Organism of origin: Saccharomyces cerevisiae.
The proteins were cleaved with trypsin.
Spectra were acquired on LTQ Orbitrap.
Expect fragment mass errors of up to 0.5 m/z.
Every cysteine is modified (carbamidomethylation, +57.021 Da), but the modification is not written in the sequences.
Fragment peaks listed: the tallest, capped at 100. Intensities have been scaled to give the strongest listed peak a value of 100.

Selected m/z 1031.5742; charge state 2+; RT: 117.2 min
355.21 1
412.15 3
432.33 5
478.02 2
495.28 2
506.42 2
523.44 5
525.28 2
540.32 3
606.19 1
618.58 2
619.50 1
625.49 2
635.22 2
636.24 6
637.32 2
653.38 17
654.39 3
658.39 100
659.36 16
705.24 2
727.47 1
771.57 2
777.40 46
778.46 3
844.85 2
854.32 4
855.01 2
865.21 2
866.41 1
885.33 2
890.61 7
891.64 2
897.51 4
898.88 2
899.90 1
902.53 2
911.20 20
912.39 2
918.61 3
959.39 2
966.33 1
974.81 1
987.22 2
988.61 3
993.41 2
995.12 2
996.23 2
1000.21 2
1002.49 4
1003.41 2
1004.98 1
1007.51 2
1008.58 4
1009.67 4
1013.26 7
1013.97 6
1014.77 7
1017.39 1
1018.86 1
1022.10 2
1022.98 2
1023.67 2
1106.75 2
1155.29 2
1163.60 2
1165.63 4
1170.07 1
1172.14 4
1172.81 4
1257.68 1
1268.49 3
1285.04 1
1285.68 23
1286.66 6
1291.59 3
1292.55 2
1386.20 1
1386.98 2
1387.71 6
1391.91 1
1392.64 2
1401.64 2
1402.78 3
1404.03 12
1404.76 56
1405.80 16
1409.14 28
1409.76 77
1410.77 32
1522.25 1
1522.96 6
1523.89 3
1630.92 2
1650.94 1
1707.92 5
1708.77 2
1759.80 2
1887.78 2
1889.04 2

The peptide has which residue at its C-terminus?
Arginine (R)

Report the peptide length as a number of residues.
It contains 17 residues.

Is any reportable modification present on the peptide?
Yes - a heavy SILAC label on R17.

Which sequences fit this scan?
IQIGQIPFQFILPEQER[Label:13C(6)]
Confidence in the match: very strong

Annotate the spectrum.
412.15 -> b4 | 540.32 -> b5 | 636.24 -> b6-NH3 | 637.32 -> b6-NH3 isotope | 653.38 -> b6 | 654.39 -> b6 isotope | 777.40 -> y6 | 778.46 -> y6 isotope | 890.61 -> y7 | 891.64 -> y7 isotope | 897.51 -> b8 | 911.20 -> y15(2+) | 1008.58 -> b9-NH3 | 1165.63 -> y9 | 1285.68 -> b11 | 1286.66 -> b11 isotope | 1409.76 -> y11 | 1410.77 -> y11 isotope | 1522.96 -> y12 | 1523.89 -> y12 isotope | 1707.92 -> y14 | 1708.77 -> y14 isotope

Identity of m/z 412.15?
m/z 412.15, ion b4, the first 4 residues (IQIG), charge 1+.

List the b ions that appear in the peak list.
b4, b5, b6, b8 and b11.

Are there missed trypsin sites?
No missed sites.